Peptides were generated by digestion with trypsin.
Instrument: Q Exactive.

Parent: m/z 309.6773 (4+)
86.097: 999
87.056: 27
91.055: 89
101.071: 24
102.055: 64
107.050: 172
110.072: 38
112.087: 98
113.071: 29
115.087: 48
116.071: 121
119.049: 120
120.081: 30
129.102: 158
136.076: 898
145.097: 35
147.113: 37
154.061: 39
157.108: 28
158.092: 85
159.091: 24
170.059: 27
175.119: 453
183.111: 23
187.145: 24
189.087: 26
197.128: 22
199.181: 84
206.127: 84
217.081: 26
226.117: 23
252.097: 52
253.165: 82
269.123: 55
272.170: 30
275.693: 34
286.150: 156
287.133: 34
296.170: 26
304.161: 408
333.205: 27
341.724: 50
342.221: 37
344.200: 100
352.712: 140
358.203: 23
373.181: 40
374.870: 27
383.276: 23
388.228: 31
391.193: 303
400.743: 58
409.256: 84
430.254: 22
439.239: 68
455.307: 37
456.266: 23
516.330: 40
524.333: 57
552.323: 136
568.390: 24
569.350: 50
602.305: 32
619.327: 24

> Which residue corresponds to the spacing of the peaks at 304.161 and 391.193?
The two peaks differ by 87.032; this matches serine (S), residue mass 87.032.

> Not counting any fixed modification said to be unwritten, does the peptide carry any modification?
No modifications to list.

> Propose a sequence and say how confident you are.
LLRKGNYSER
Chance of being right: 99%
Alternatives: -

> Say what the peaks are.
86.097 [imm. L/I], 87.056 [imm. N], 102.055 [imm. E], 112.087 [imm. R-NH3], 136.076 [imm. Y], 157.108 [y1-H2O], 158.092 [y1-NH3], 175.119 [y1], 189.087 [int SE-CO], 199.181 [a2], 217.081 [int SE], 275.693 [b5-H2O++], 286.150 [y2-H2O], 287.133 [y2-NH3], 304.161 [y2], 333.205 [b6-NH3++], 341.724 [b6++], 373.181 [y3-H2O], 374.870 [y9+++], 383.276 [b3], 391.193 [y3], 455.307 [int LRKG], 456.266 [int RKGN], 568.390 [b5]

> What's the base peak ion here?
You are looking at imm. L/I at m/z 86.097, which corresponds to the immonium ion of leucine or isoleucine.

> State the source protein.
Histone H2A type 1-B (H2ac4, C0HKE1), residues 34 to 43 (other genes whose proteins hold it: 4).

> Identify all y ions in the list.
y1, y2, y3 and y9.